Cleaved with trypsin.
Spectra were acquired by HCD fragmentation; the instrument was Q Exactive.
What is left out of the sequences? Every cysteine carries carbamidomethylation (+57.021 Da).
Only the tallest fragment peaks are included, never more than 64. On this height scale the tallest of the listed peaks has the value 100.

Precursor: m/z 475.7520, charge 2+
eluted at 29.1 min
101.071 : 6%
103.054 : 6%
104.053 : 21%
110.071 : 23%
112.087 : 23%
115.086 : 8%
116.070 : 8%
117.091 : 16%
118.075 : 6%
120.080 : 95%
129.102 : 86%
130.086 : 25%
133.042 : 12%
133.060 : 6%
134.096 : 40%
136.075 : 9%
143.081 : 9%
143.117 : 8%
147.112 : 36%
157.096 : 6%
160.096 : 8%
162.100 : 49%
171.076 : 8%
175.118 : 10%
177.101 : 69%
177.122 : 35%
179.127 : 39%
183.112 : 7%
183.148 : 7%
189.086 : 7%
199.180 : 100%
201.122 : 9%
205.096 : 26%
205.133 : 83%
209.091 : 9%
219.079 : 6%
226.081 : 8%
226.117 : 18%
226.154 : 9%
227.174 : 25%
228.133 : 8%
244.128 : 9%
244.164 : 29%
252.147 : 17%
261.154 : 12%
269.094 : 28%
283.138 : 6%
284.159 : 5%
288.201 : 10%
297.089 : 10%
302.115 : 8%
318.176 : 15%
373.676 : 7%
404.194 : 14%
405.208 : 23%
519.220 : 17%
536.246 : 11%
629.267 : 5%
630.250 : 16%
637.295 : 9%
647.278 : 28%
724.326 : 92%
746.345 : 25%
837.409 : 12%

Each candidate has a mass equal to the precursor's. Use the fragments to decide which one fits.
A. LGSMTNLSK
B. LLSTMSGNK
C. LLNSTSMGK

Answer: B

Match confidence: 99%
Peak annotations: 147.112 [y1] | 261.154 [y2] | 318.176 [y3] | 405.208 [y4] | 536.246 [y5] | 637.295 [y6] | 724.326 [y7] | 837.409 [y8] | 227.174 [b2] | 129.102 [y1-18] | 130.086 [y1-17] | 244.128 [y2-17] | 519.220 [y5-17] | 199.180 [a2] | 104.053 [immonium M]